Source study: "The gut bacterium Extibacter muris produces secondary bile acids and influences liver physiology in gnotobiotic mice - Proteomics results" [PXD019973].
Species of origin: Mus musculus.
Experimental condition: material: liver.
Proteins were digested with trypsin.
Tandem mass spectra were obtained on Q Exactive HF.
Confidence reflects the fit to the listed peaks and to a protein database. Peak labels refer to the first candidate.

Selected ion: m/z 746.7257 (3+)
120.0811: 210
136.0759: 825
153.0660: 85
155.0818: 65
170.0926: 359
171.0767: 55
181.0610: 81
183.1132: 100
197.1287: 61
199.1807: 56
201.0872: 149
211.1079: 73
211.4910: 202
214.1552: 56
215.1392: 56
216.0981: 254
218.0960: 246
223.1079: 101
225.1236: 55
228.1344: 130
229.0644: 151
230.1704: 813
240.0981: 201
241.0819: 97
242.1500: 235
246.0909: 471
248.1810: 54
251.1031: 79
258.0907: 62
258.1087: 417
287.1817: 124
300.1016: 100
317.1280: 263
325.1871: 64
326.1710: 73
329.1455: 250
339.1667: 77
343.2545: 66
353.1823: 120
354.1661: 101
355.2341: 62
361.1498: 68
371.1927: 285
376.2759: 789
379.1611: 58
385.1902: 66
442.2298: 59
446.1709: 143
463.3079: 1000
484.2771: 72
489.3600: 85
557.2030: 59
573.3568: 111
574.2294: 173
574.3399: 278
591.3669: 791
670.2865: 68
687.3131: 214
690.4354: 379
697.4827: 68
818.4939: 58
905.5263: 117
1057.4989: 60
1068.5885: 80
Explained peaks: {"y1 +K[TMT6plex]": 376.28, "y2 +S": 463.31, "y3 +Q": 591.37, "y4 +V": 690.44, "y5 +Q": 818.49, "y6 +S": 905.53, "y7 +Y": 1068.59, "b2 +NM": 246.09, "b3 +A": 317.13, "b4 +E": 446.17, "b5 +Q": 574.23, "b6 +I": 687.31, "b9 +IQE": 1057.50, "y3-18": 573.36, "y3-17": 574.34, "y3-18^2+": 287.18, "b2-17": 229.06, "b3-17": 300.10, "b5-17": 557.20, "b6-17": 670.29, "a2": 218.10, "AE internal": 201.09, "QI-28 internal": 214.16, "SQ internal": 216.10, "YS-28 internal": 223.11, "QV internal": 228.13, "EQ-18 internal": 240.10, "QI internal": 242.15, "YS internal": 251.10, "EQ internal": 258.11, "AEQ internal": 329.15, "EQI-18 internal": 353.18, "QII internal": 355.23, "YSQ-18 internal": 361.15, "EQI internal": 371.19, "YSQ internal": 379.16, "AEQI internal": 442.23, "EQII internal": 484.28, "immonium Y": 136.08, "whole tag": 230.17}
Putative peptide: NMAEQIIQEIYSQVQSK[TMT6plex] 99%
Modifications: a TMT 6/10/11-plex tag on K17
Chemical formula: C94[13C]4H161N24[15N]O32S
Monoisotopic mass: 2237.1565 Da
Mass error: -0.5 ppm
Share of listed intensity explained: 81%
Bond coverage: 13 of 16
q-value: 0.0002
Neutral mass: 2237.155 Da